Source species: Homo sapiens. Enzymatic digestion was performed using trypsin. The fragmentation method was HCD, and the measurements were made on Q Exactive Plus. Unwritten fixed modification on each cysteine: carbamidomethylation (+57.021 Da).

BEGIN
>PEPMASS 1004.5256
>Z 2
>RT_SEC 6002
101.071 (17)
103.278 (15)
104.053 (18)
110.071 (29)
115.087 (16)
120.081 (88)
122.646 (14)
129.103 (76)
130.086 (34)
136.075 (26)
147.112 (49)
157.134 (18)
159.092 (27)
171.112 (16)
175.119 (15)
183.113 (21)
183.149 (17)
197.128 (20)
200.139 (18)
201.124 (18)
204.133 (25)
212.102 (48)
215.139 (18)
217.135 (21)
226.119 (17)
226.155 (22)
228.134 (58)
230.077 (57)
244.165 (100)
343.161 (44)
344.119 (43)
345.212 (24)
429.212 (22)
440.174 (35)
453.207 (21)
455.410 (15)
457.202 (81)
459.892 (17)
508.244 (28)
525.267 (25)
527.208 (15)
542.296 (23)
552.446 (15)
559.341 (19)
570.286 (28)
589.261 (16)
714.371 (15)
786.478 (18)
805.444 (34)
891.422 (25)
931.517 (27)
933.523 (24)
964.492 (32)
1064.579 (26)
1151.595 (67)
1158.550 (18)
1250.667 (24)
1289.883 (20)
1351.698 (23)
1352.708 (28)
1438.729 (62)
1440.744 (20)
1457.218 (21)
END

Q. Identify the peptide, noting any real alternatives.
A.
- INDNLSTVSMFLNTLTPK | very high, 99%

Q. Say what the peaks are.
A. [(104.053, "imm M"), (120.081, "imm F"), (129.103, "y1-H2O"), (130.086, "y1-NH3"), (147.112, "y1"), (183.113, "internal LS-H2O"), (197.128, "internal TL-H2O"), (200.139, "a2"), (201.124, "internal LS"), (215.139, "internal TL"), (226.155, "y2-H2O"), (228.134, "b2"), (230.077, "internal ND"), (244.165, "y2"), (343.161, "b3"), (344.119, "internal NDN"), (345.212, "y3"), (440.174, "b4-NH3"), (457.202, "b4"), (559.341, "y5"), (570.286, "b5"), (786.478, "y7"), (1064.579, "y9"), (1250.667, "y11")]